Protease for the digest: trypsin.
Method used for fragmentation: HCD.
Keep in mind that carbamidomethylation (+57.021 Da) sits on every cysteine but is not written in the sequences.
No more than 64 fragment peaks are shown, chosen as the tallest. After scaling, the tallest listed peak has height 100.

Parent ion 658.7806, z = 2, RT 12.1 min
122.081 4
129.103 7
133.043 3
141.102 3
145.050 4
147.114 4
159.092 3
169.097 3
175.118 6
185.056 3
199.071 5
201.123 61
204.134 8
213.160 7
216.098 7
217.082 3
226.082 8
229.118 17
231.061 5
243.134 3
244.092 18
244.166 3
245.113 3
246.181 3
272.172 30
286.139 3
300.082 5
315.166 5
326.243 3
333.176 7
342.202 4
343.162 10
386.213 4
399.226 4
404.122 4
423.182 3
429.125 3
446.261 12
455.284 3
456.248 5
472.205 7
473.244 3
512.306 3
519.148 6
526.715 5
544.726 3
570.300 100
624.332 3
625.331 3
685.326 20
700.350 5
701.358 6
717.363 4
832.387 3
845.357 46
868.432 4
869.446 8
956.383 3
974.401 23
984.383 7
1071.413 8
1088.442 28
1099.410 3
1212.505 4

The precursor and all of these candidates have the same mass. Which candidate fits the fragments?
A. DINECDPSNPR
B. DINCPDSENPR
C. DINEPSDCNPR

The answer is A. Matched b and y ion counts: 14 for A, 8 for B and 11 for C.

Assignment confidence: near certain, 99%
Assignments: y1 = 175.118 | y2 = 272.172 | y3 = 386.213 | y4 = 473.244 | y5 = 570.300 | y6 = 685.326 | y7 = 845.357 | y7(2+) = 423.182 | y8 = 974.401 | y9 = 1088.442 | y9(2+) = 544.726 | b2 = 229.118 | b3 = 343.162 | b4 = 472.205 | y8-H2O = 956.383 | y9-NH3 = 1071.413 | a2 = 201.123 | a3 = 315.166 | int. NE-CO = 216.098 | int. NE-H2O = 226.082 | int. NE = 244.092 | int. NEC = 404.122 | int. NECD = 519.148 | imm. C(cam) = 133.043